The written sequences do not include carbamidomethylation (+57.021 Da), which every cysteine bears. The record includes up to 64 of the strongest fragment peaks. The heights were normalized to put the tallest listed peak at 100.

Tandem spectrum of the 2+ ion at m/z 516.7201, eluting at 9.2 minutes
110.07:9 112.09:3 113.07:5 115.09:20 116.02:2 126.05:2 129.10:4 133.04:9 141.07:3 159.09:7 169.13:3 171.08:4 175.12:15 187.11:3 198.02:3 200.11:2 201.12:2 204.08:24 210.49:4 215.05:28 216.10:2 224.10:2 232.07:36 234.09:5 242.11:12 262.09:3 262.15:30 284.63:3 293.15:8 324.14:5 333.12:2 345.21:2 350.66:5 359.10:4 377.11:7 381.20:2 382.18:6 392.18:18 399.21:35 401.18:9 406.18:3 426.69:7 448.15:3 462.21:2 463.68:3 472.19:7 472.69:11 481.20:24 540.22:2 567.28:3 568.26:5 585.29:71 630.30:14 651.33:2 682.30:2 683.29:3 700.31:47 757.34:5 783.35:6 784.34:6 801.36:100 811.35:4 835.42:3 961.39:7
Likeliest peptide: ACTDWHSR
Assignment confidence: 0.99
Mods: only the fixed ones; Molecular formula: C42H61N15O14S; Monoisotopic mass: 1031.4243 Da; Bond coverage: 7 of 7
Interpreted peaks: [(175.12, "y1+"), (262.15, "y2+"), (399.21, "y3+"), (585.29, "y4+"), (293.15, "y4++"), (700.31, "y5+"), (350.66, "y5++"), (801.36, "y6+"), (401.18, "y6++"), (961.39, "y7+"), (481.20, "y7++"), (232.07, "b2+"), (333.12, "b3+"), (448.15, "b4+"), (381.20, "y3-H2O+"), (382.18, "y3-NH3+"), (567.28, "y4-H2O+"), (568.26, "y4-NH3+"), (284.63, "y4-NH3++"), (682.30, "y5-H2O+"), (683.29, "y5-NH3+"), (783.35, "y6-H2O+"), (784.34, "y6-NH3+"), (392.18, "y6-H2O++"), (472.19, "y7-H2O++"), (472.69, "y7-NH3++"), (204.08, "a2+"), (234.09, "int(CT-CO)"), (262.09, "int(CT)"), (324.14, "int(WH)"), (359.10, "int(CTD-H2O)"), (377.11, "int(CTD)"), (540.22, "int(TDWH)"), (110.07, "Imm-H"), (112.09, "Imm-R-NH3"), (133.04, "Imm-C(cam)"), (159.09, "Imm-W")]

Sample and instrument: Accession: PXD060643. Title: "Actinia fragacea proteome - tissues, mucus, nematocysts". The sample originates from Actinia fragacea. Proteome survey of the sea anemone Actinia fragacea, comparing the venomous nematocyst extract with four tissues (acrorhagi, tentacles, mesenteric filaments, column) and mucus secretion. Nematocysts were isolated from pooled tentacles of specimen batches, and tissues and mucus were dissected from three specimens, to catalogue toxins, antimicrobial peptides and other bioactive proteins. Sample details: extract: SDT buffer protein extract, trypsin digest. Digested with trypsin. The mass spectrometer used for acquisition was Q Exactive HF.